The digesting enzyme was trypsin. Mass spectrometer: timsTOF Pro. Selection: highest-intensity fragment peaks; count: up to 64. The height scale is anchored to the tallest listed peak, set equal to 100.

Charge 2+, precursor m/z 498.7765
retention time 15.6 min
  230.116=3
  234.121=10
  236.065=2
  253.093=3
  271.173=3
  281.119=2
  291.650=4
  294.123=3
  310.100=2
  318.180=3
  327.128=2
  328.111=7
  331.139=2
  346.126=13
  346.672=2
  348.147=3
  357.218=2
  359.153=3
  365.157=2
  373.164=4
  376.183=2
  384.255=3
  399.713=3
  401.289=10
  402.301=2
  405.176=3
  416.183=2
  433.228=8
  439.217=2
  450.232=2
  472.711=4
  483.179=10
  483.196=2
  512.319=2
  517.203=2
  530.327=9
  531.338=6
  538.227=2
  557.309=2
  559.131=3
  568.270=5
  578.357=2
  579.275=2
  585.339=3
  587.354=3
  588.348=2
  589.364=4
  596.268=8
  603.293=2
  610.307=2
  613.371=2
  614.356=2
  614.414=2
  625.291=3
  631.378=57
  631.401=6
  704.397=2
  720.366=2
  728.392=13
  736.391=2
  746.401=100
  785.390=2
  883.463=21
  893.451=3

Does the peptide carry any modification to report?
None to report.

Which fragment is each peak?
int. HD at 253.093, y2-NH3+ at 271.173, int. DTE-H2O at 328.111, int. DTE at 346.126, y3-NH3+ at 384.255, y3+ at 401.289, y7-H2O++ at 433.228, y4-H2O+ at 512.319, y4+ at 530.327, a5+ at 568.270, b5+ at 596.268, y5-H2O+ at 613.371, y5-NH3+ at 614.356, y5+ at 631.378, y6-H2O+ at 728.392, y6+ at 746.401, y7+ at 883.463

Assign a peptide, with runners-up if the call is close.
{"LHDTEIIR": 0.99}

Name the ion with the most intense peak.
The peak at m/z 746.401 is y6+: the last 6 residues (DTEIIR), charge 1+.

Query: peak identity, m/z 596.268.
m/z 596.268, ion b5+, the first 5 residues (LHDTE), charge 1+.

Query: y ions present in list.
y3, y4, y5, y6 and y7.

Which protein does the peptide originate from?
alpha-N-acetylgalactosaminide alpha-2,6-sialyltransferase (LOC106570212, A0A1S3M3G9, Salmo salar), residues 402 to 409 (not unique: other genes encoding it, 6).